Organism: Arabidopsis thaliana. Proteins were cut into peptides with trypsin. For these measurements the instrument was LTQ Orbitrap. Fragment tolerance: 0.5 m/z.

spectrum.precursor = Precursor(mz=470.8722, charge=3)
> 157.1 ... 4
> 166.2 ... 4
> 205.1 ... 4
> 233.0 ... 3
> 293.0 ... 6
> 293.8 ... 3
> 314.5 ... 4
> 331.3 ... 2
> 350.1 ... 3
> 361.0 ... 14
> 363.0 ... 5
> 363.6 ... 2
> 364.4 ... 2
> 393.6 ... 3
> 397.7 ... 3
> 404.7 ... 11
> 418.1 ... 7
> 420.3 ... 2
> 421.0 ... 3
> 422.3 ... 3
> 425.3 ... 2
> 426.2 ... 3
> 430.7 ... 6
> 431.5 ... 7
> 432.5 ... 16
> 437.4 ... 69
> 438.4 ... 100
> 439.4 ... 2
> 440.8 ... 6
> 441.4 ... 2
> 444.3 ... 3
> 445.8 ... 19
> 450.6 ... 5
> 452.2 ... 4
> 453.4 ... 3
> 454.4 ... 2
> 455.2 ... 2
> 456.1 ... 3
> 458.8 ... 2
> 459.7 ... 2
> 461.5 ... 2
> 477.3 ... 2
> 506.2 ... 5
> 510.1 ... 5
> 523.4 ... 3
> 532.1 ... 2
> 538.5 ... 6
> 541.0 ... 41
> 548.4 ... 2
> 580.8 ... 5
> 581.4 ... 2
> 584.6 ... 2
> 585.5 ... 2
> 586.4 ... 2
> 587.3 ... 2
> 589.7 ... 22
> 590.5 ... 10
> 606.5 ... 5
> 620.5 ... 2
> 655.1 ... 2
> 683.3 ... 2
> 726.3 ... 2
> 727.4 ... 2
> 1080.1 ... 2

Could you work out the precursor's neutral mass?
The calculation (m/z − 1.00728) × 3 returns 1409.595 Da.

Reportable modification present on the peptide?
Yes, the peptide carries phosphorylation on S3.

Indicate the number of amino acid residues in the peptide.
The peptide has 11 residues.

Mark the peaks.
166.2 y2++ +RR, 440.8 y7++, 589.7 y9++ +S(ph)M, 437.4 y10+++ +M, 233.0 b2 +TM, 541.0 b9++, 606.5 y10-H3PO4++, 404.7 y10-H3PO4+++, 205.1 a2, 438.4 prec-H3PO4+++

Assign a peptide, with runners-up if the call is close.
TMS(ph)MSHLPDRR
Estimated confidence: 95%
Alternative assignments: none in contention

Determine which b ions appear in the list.
b2 and b9.

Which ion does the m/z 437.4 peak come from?
The ion observed at m/z 437.4 is y10+++. It represents the last 10 residues (MSMSHLPDRR), charge 3+.